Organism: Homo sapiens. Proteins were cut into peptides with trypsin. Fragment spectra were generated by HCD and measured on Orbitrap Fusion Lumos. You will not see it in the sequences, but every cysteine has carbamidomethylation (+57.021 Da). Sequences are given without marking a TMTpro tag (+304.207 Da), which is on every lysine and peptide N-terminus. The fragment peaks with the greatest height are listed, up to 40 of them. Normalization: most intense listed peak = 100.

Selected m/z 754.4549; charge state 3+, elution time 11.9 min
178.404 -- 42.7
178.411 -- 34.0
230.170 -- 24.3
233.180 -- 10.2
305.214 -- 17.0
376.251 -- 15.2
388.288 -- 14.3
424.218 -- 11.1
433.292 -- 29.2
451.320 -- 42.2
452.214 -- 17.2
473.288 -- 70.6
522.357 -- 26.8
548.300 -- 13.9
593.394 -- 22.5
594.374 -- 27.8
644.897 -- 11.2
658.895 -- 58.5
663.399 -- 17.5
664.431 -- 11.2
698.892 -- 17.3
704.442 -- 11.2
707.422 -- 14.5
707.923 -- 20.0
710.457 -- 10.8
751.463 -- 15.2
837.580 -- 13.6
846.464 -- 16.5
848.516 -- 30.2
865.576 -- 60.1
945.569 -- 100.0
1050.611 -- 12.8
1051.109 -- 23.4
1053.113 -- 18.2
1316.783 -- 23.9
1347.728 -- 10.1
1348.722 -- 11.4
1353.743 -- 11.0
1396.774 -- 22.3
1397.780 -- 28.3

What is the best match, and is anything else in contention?
AGKPPGAEPPSAAAK
Est. probability: 99%
Runners-up: none found

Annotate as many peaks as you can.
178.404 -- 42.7 unknown
178.411 -- 34.0 unknown
230.170 -- 24.3 unknown
233.180 -- 10.2 unknown
305.214 -- 17.0 tag ion
376.251 -- 15.2 b1
388.288 -- 14.3 unknown
424.218 -- 11.1 internal PPSAA
433.292 -- 29.2 b3++
451.320 -- 42.2 y1
452.214 -- 17.2 internal PPGAE
473.288 -- 70.6 y7++
522.357 -- 26.8 y2
548.300 -- 13.9 unknown
593.394 -- 22.5 y3
594.374 -- 27.8 b7++
644.897 -- 11.2 unknown
658.895 -- 58.5 b8++
663.399 -- 17.5 unknown
664.431 -- 11.2 y4
698.892 -- 17.3 y12++
704.442 -- 11.2 unknown
707.422 -- 14.5 b9++
707.923 -- 20.0 b9++ isotope
710.457 -- 10.8 unknown
751.463 -- 15.2 y5
837.580 -- 13.6 a3
846.464 -- 16.5 unknown
848.516 -- 30.2 y6
865.576 -- 60.1 b3
945.569 -- 100.0 y7
1050.611 -- 12.8 unknown
1051.109 -- 23.4 unknown
1053.113 -- 18.2 unknown
1316.783 -- 23.9 b8
1347.728 -- 10.1 unknown
1348.722 -- 11.4 unknown
1353.743 -- 11.0 unknown
1396.774 -- 22.3 y12
1397.780 -- 28.3 y12 isotope

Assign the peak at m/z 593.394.
m/z 593.394 is y3: the last 3 residues (AAK), charge 1+.